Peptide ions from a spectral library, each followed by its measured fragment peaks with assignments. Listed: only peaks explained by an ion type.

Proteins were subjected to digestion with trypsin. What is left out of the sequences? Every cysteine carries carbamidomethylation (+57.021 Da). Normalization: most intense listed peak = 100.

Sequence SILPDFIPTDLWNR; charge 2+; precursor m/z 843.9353
173.135|100 <a2>
289.169|17 <y2>
326.172|23 <LPD internal>
571.292|12 <y4-NH3>
588.326|81 <y4>
655.323|12 <b6-H2O>
804.384|19 <y6>
883.442|17 <y7-H2O>
901.454|89 <y7>
1014.524|12 <y8>
1276.608|12 <y10>
1373.664|26 <y11>
Posterior probability: 99%